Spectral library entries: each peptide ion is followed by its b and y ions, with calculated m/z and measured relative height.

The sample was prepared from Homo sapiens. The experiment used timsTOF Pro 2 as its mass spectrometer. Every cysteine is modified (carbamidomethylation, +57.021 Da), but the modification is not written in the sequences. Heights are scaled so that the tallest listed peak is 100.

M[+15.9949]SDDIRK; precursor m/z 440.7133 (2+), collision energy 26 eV
peak 303.214 15 = y2
peak 416.298 75 = y3
peak 531.325 100 = y4
peak 646.352 2 = y5
peak 733.384 4 = y6
peak 734.314 1 = b6

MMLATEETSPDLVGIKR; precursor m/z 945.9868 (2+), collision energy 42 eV
peak 376.172 25 = b3
peak 447.209 21 = b4
peak 473.319 100 = y4
peak 548.257 36 = b5
peak 572.388 31 = y5
peak 677.300 15 = b6
peak 685.472 11 = y6
peak 800.499 17 = y7
peak 806.342 24 = b7
peak 897.552 29 = y8
peak 907.390 6 = b8
peak 984.584 27 = y9
peak 994.422 24 = b9
peak 1085.631 5 = y10
peak 1214.674 18 = y11
peak 1343.717 14 = y12
peak 1444.764 12 = y13

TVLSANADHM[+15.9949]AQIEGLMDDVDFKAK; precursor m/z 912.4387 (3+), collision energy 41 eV
peak 314.207 27 = b3
peak 401.239 45 = b4
peak 534.755 85 = y9++
peak 591.297 93 = y10++
peak 608.340 50 = y5
peak 628.290 28 = b12++
peak 684.832 40 = b13++
peak 707.409 17 = y6
peak 749.354 54 = b14++
peak 777.865 100 = b15++
peak 822.436 47 = y7
peak 913.937 62 = y16++
peak 937.463 42 = y8
peak 1068.503 50 = y9
peak 1127.515 12 = b11
peak 1132.520 20 = y20++
peak 1181.587 32 = y10
peak 1238.609 45 = y11
peak 1255.574 41 = b12
peak 1268.096 55 = y23++
peak 1368.658 8 = b13
peak 1480.735 20 = y13
peak 1497.700 17 = b14

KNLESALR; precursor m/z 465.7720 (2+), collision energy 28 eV
peak 359.240 46 = y3
peak 446.272 44 = y4
peak 485.272 44 = b4
peak 575.315 88 = y5
peak 643.341 35 = b6
peak 688.399 25 = y6
peak 756.425 37 = b7
peak 802.442 100 = y7

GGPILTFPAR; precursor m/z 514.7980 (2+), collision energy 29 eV
peak 246.156 14 = y2
peak 325.187 11 = b4
peak 343.209 14 = y3
peak 438.271 10 = b5
peak 490.277 32 = y4
peak 539.319 18 = b6
peak 591.325 68 = y5
peak 686.387 6 = b7
peak 704.409 100 = y6
peak 817.493 38 = y7
peak 914.546 12 = y8

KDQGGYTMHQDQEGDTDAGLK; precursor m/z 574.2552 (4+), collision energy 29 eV
peak 302.669 78 = y6++
peak 317.218 7 = y3
peak 360.182 16 = y7++
peak 372.188 28 = b3
peak 375.674 42 = b7++
peak 388.255 45 = y4
peak 486.231 34 = b5
peak 503.282 81 = y5
peak 509.724 57 = b9++
peak 517.243 34 = y10++
peak 574.757 58 = y11++
peak 604.330 100 = y6
peak 631.267 49 = b11++
peak 649.294 87 = b6
peak 695.296 86 = b12++
peak 719.357 34 = y7
peak 750.342 47 = b7
peak 759.818 68 = b13++
peak 776.378 33 = y8
peak 788.328 38 = b14++
peak 845.842 34 = b15++
peak 881.382 8 = b8
peak 896.366 47 = b16++
peak 905.421 39 = y9
peak 1018.441 42 = b9
peak 1033.480 56 = y10
peak 1148.507 36 = y11
peak 1276.565 35 = y12

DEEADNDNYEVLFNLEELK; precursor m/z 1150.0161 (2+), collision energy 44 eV
peak 518.282 53 = y4
peak 631.366 100 = y5
peak 674.226 60 = b6
peak 745.409 56 = y6
peak 892.477 98 = y7
peak 903.296 34 = b8
peak 1005.562 65 = y8
peak 1066.360 50 = b9
peak 1104.630 35 = y9
peak 1294.471 55 = b11

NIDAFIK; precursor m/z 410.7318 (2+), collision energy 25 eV
peak 260.197 100 = y2
peak 407.265 57 = y3
peak 478.302 99 = y4
peak 561.267 73 = b5
peak 593.329 98 = y5
peak 674.351 50 = b6
peak 706.413 47 = y6

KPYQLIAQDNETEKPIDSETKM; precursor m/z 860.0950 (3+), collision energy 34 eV
peak 226.155 77 = b2
peak 379.201 100 = y3
peak 517.277 14 = b4
peak 595.276 56 = y5
peak 630.361 26 = b5
peak 639.816 67 = y11++
peak 743.445 35 = b6
peak 823.387 32 = y7
peak 918.420 65 = y16++
peak 920.439 12 = y8
peak 992.505 76 = b17++
peak 1031.504 67 = y18++
peak 1036.021 61 = b18++
peak 1100.542 84 = b19++
peak 1151.066 65 = b20++
peak 1177.577 48 = y10
peak 1225.591 88 = y21++
peak 1278.625 14 = y11
peak 1300.653 67 = b11

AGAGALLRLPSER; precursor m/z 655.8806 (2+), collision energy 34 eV
peak 391.194 38 = y3
peak 441.246 90 = b6
peak 488.246 100 = y4
peak 554.330 83 = b7
peak 601.330 83 = y5
peak 710.431 62 = b8
peak 823.515 38 = b9
peak 1054.637 26 = y9
peak 1136.642 43 = b12

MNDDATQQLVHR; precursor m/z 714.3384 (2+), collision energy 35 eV
peak 246.091 74 = b2
peak 312.178 100 = y2
peak 411.246 74 = y3
peak 476.145 59 = b4
peak 524.330 40 = y4
peak 547.182 44 = b5
peak 648.229 38 = b6
peak 652.389 44 = y5
peak 776.288 36 = b7
peak 780.448 37 = y6
peak 881.495 21 = y7
peak 904.346 41 = b8
peak 952.532 37 = y8
peak 1067.559 47 = y9
peak 1182.586 17 = y10
peak 1296.629 37 = y11